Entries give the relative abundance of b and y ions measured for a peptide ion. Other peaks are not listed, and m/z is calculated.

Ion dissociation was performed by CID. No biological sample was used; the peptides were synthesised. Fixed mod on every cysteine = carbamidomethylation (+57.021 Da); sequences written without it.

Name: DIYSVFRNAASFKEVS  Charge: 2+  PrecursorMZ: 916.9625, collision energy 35
(334.161 5) y3
(392.182 13) b3
(462.256 52) y4
(479.214 11) b4
(533.769 9) b9²⁺
(554.791 4) y10²⁺
(569.288 4) b10²⁺
(578.282 10) b5
(609.324 44) y5
(612.804 9) b11²⁺
(628.325 8) y11²⁺
(677.859 34) y12²⁺
(686.338 6) b12²⁺
(696.356 55) y6
(721.375 22) y13²⁺
(725.350 12) b6
(750.386 66) b13²⁺
(767.393 38) y7
(802.907 68) y14²⁺
(814.907 999) b14²⁺
(838.430 29) y8
(859.449 162) y15²⁺
(864.441 872) b15²⁺
(881.452 87) b7
(952.473 17) y9
(995.495 46) b8
(1066.532 143) b9
(1108.575 41) y10
(1137.569 339) b10
(1224.601 174) b11
(1255.643 64) y11
(1354.711 27) y12
(1371.669 293) b12
(1441.743 13) y13
(1499.764 44) b13
(1604.807 3) y14
(1628.807 1) b14

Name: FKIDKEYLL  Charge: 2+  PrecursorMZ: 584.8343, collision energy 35
(245.186 77) y2
(276.171 300) b2
(333.197 4) y5²⁺
(381.213 8) b6²⁺
(389.255 132) b3
(408.249 16) y3
(447.253 8) y7²⁺
(462.745 70) b7²⁺
(504.282 133) b4
(511.300 189) y8²⁺
(519.287 999) b8²⁺
(537.292 22) y4
(632.377 61) b5
(665.387 91) y5
(761.419 60) b6
(780.414 270) y6
(893.498 838) y7
(924.483 189) b7
(1021.593 6) y8
(1037.567 86) b8

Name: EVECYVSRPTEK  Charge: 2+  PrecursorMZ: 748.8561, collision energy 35
(229.118 30) b2
(276.155 44) y2
(358.161 42) b3
(359.198 20) y6²⁺
(377.203 26) y3
(474.256 461) y4
(490.264 48) y8²⁺
(512.232 2) b8²⁺
(518.192 58) b4
(570.279 543) y9²⁺
(611.282 7) b10²⁺
(630.357 308) y5
(634.801 749) y10²⁺
(675.803 27) b11²⁺
(681.255 121) b5
(684.335 381) y11²⁺
(717.389 999) y6
(780.323 55) b6
(816.457 604) y7
(867.355 29) b7
(979.521 456) y8
(1023.456 633) b8
(1120.509 16) b9
(1139.551 303) y9
(1221.557 104) b10
(1268.594 190) y10
(1350.599 235) b11
(1367.662 3) y11

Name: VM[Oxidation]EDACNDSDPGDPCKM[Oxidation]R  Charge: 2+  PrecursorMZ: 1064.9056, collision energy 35
(376.154 7) b3
(450.249 3) y3
(491.181 19) b4
(546.234 8) y9²⁺
(562.218 2) b5
(610.280 3) y4
(647.264 7) y11²⁺
(704.285 9) y12²⁺
(707.333 575) y5
(722.248 29) b6
(819.819 121) y14²⁺
(822.360 17) y6
(836.291 17) b7
(877.332 21) y15²⁺
(879.381 9) y7
(904.332 11) b16²⁺
(941.854 31) y16²⁺
(951.318 110) b8
(976.434 999) y8
(977.850 89) b17²⁺
(1015.371 8) y17²⁺
(1038.350 27) b9
(1091.461 16) y9
(1153.377 549) b10
(1178.493 82) y10
(1293.520 3) y11
(1407.563 20) y12
(1422.478 307) b13
(1567.593 13) y13
(1638.630 15) y14
(1807.657 1) b16
(1882.700 2) y16
(1954.692 4) b17

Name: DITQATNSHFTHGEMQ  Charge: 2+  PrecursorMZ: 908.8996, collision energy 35
(278.117 43) y2
(330.166 16) b3
(407.159 8) y3
(458.225 18) b4
(464.181 37) y4
(529.262 71) b5
(537.227 2) y9²⁺
(558.259 2) b10²⁺
(594.249 10) y10²⁺
(601.240 135) y5
(630.309 37) b6
(644.772 8) y11²⁺
(677.313 66) b12²⁺
(680.291 37) y12²⁺
(702.288 102) y6
(705.823 38) b13²⁺
(744.320 74) y13²⁺
(744.352 74) b7
(770.345 999) b14²⁺
(794.844 467) y14²⁺
(831.384 47) b8
(835.865 966) b15²⁺
(849.356 144) y7
(851.386 187) y15²⁺
(968.443 94) b9
(986.415 112) y8
(1073.447 138) y9
(1115.512 101) b10
(1187.490 138) y10
(1216.559 145) b11
(1288.537 214) y11
(1353.618 133) b12
(1359.575 153) y12
(1410.640 26) b13
(1487.633 18) y13
(1539.682 79) b14
(1588.681 16) y14
(1670.723 16) b15

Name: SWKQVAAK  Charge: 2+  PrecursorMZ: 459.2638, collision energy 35
(147.113 131) y1
(218.150 79) y2
(274.119 329) b2
(289.187 75) y3
(315.174 16) b5²⁺
(322.708 140) y6²⁺
(350.692 13) b6²⁺
(386.211 20) b7²⁺
(388.255 113) y4
(402.214 38) b3
(415.748 130) y7²⁺
(516.314 409) y5
(530.272 65) b4
(629.341 58) b5
(644.409 999) y6
(700.378 75) b6
(771.415 291) b7
(830.488 7) y7

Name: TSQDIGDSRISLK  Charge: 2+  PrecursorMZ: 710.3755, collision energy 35
(260.197 41) y2
(317.146 25) b3
(347.229 86) y3
(352.227 26) y6²⁺
(432.173 406) b4
(438.251 12) y8²⁺
(460.313 79) y4
(480.723 17) b9²⁺
(494.793 297) y9²⁺
(537.265 15) b10²⁺
(545.257 127) b5
(552.306 81) y10²⁺
(580.781 32) b11²⁺
(602.278 23) b6
(616.336 376) y11²⁺
(616.414 376) y5
(637.323 35) b12²⁺
(659.852 252) y12²⁺
(703.446 811) y6
(717.305 35) b7
(804.337 12) b8
(818.473 137) y7
(875.495 999) y8
(960.438 137) b9
(988.579 722) y9
(1073.522 157) b10
(1103.605 259) y10
(1160.554 127) b11
(1231.664 39) y11
(1273.638 288) b12
(1318.696 1) y12

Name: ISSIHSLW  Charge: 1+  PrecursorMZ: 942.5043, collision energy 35
(288.155 6) b3
(318.181 2) y2
(401.239 5) b4
(405.213 5) y3
(538.298 246) b5
(542.272 220) y4
(625.330 310) b6
(655.356 36) y5
(738.414 999) b7
(742.388 81) y6
(829.420 17) y7

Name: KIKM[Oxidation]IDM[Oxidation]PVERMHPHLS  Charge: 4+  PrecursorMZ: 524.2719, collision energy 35
(173.110 15) b4³⁺
(197.440 84) y5³⁺
(219.134 191) y2
(227.126 33) y4²⁺
(241.120 19) y6³⁺
(242.186 85) b2
(249.147 14) b6³⁺
(259.162 16) b4²⁺
(293.154 32) y7³⁺
(295.656 21) y5²⁺
(298.159 40) b7³⁺
(330.510 22) b8³⁺
(336.168 24) y8³⁺
(356.193 92) y3
(361.176 33) y6²⁺
(363.533 82) b9³⁺
(369.191 36) y9³⁺
(370.281 70) b3
(373.217 240) b6²⁺
(401.541 131) y10³⁺
(406.547 170) b10³⁺
(439.227 127) y7²⁺
(446.735 217) b7²⁺
(450.553 210) y11³⁺
(453.246 378) y4
(458.581 453) b11³⁺
(488.896 597) y12³⁺
(502.261 295) b12³⁺
(517.317 86) b4
(526.590 14) y13³⁺
(544.796 70) b9²⁺
(547.947 312) b13³⁺
(553.282 115) y9²⁺
(575.602 125) y14³⁺
(580.298 107) b14³⁺
(601.809 518) y10²⁺
(609.317 190) b10²⁺
(618.300 577) y15³⁺
(625.984 477) b15³⁺
(630.401 125) b5
(655.995 999) y16³⁺
(663.679 328) b16³⁺
(675.326 519) y11²⁺
(687.368 128) b11²⁺
(721.345 624) y6
(732.840 521) y12²⁺
(745.428 70) b6
(789.382 72) y13²⁺
(821.417 135) b13²⁺
(862.899 39) y14²⁺
(869.944 14) b14²⁺
(877.446 24) y7
(892.463 26) b7
(938.473 6) b15²⁺
(983.489 2) y16²⁺
(989.516 5) b8
(1006.489 6) y8
(1088.584 32) b9
(1105.557 2) y9
(1217.627 6) b10
(1464.672 1) y12
(1504.768 1) b12

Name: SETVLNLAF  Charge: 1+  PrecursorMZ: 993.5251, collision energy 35
(318.130 7) b3
(350.207 7) y3
(417.198 16) b4
(464.250 44) y4
(530.282 67) b5
(577.334 148) y5
(644.325 133) b6
(676.403 52) y6
(757.409 959) b7
(777.451 64) y7
(828.446 999) b8
(906.493 1) y8

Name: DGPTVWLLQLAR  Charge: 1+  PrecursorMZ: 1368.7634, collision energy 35
(470.225 2) b5
(487.299 2) y4
(600.383 3) y5
(656.304 4) b6
(713.467 4) y6
(769.388 10) b7
(882.472 17) b8
(899.546 8) y7
(998.615 11) y8
(1010.531 7) b9
(1099.662 3) y9
(1123.615 10) b10
(1194.652 5) b11
(1196.715 10) y10
(1253.736 999) y11

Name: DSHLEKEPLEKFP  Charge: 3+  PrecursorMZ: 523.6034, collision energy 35
(196.121 2) y3²⁺
(203.066 11) b2
(227.108 7) b4²⁺
(263.139 111) y2
(291.630 2) b5²⁺
(317.184 11) y5²⁺
(340.125 115) b3
(355.677 14) b6²⁺
(365.710 418) y6²⁺
(391.234 30) y3
(420.198 204) b7²⁺
(430.232 18) y7²⁺
(453.209 115) b4
(494.279 79) y8²⁺
(520.277 1) y4
(558.800 157) y9²⁺
(582.252 167) b5
(589.788 63) b10²⁺
(615.342 439) y10²⁺
(633.361 70) y5
(653.836 302) b11²⁺
(683.872 46) y11²⁺
(710.347 125) b6
(727.370 999) b12²⁺
(727.388 999) y12²⁺
(730.413 185) y6
(839.389 121) b7
(859.456 13) y7
(936.442 1) b8
(987.551 4) y8
(1049.526 8) b9
(1116.594 7) y9
(1178.569 21) b10